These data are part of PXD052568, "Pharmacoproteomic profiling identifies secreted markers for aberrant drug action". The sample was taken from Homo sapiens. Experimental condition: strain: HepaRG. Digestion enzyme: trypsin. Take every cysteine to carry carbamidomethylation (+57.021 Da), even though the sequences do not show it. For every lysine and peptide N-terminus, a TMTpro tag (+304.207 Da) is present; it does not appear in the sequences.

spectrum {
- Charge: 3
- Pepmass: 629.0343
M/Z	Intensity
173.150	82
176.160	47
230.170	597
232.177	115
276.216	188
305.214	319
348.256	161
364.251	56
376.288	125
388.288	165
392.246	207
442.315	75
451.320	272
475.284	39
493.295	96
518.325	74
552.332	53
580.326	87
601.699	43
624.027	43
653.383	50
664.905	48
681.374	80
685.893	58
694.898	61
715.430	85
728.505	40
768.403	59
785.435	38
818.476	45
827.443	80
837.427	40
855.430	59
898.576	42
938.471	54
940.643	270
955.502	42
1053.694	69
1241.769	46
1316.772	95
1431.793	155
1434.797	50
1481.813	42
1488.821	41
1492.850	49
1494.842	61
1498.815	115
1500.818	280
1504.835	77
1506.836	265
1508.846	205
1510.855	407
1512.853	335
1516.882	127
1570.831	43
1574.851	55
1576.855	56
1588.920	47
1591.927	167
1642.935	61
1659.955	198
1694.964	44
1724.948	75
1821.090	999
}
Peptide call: STSTSSM[Oxidation]KK [probable]
Modifications: oxidation on M7 | Bond coverage: 8 of 8 | Protein match: Microtubule-associated protein 4 (MAP4, P27816) | Protein positions: 863-871 | Observed mass: 1884.081 Da
What each peak is: tag ion 305.214, a1 364.251, b1 392.246, y2++ 442.315, y1 451.320, b2-H2O 475.284, b2 493.295, a3 552.332, b3 580.326, y6++ 653.383, b4 681.374, b5 768.403, a6 827.443, b6-H2O 837.427, b6 855.430, b7-CH4SO 938.471, y4-CH4SO 1053.694, y6-CH4SO 1241.769